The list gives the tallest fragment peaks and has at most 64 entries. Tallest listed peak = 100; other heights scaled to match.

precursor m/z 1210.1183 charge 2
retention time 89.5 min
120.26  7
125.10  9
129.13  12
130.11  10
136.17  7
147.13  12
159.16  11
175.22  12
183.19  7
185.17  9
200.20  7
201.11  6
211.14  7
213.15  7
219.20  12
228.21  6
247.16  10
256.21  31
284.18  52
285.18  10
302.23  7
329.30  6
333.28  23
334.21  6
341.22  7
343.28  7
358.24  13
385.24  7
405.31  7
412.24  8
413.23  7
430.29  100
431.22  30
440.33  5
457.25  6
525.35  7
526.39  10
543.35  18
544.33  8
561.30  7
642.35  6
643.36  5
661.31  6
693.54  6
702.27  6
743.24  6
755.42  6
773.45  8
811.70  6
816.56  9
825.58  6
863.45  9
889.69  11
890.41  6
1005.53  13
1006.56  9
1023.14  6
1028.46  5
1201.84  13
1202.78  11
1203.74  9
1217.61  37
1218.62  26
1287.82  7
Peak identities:
- 430.29: y3
- 1217.61: b11
- 431.22: y3 13C
- 1218.62: b11 13C
- 333.28: y2
- 543.35: y4
- 358.24: b3-H2O
- 1005.53: b9
- 129.13: y1-H2O
- 219.20: a2
- 147.13: y1
- 159.16: W immonium
- 889.69: b16²⁺
- 247.16: b2
- 526.39: y4-NH3
- 1006.56: b9 13C
- 544.33: y4 13C
- 412.24: y3-H2O
- 525.35: y4-H2O
- 661.31: b6-H2O
- 642.35: y5
ID: VFESDTVARPDPSTFQVLPWK
Confidence: 90%
PTMs: none
Precursor mass error: +0.0 ppm
Source protein: Glutamine synthetase (glnA, A0R083)
Location: 62-82
Organism: Mycolicibacterium smegmatis
Residues whose order the peaks leave open: V1-F2, E3-R9, P10-D11, P12-Q16

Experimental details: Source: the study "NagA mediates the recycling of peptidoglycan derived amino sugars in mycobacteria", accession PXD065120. This one is from Mycolicibacterium smegmatis. Experimental condition: material: whole cells; medium: Middlebrook 7H9; time: mid-exponential phase (OD600 0.8); genotype: wild type. Digest: trypsin. The instrument was Orbitrap Fusion. Expect fragment mass errors of up to 0.5 m/z.